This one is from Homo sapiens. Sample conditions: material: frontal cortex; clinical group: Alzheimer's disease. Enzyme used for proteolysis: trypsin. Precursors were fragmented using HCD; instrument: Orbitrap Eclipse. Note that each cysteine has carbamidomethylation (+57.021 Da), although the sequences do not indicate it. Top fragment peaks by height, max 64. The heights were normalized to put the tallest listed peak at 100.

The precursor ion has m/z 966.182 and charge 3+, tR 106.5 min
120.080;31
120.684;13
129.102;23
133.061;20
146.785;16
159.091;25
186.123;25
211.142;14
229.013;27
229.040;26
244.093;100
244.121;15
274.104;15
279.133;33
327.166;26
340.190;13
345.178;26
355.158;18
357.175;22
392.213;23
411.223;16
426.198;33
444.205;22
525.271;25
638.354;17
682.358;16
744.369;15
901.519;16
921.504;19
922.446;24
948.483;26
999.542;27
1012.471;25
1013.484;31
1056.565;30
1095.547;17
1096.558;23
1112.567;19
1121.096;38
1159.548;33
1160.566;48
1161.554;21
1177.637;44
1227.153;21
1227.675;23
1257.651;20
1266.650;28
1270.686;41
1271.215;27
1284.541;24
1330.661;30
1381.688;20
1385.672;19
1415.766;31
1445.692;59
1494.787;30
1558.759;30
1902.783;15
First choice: DQLSVLENGVDIVVGTPGRLDDLVSTGK (90%)
PTMs: none; Elemental formula: C124H210N34O45; Theoretical neutral mass: 2895.5189 Da; Share of listed intensity explained: 39%; From protein: ATP-dependent RNA helicase DDX1 (DDX1, Q92499); Neutral mass: 2895.524 Da; Residues the ladder does not order: D1-Q2, G9-V10, D11-V14, G15-V24, S25-K28
Peak labels: 392.213 (y4); 1415.766 (y14); 921.504 (y18^2); 999.542 (y20^2 +GV); 1056.565 (y21^2 +N); 1121.096 (y22^2 +E); 1177.637 (y23^2 +L); 1227.153 (y24^2 +V); 1270.686 (y25^2 +S); 244.093 (b2 +DQ); 357.175 (b3 +L); 444.205 (b4 +S); 129.102 (y1-H2O); 186.123 (y2-H2O); 1112.567 (y22-NH3^2); 426.198 (b4-H2O); 525.271 (b5-H2O); 638.354 (b6-H2O); 345.178 (int. VSTG)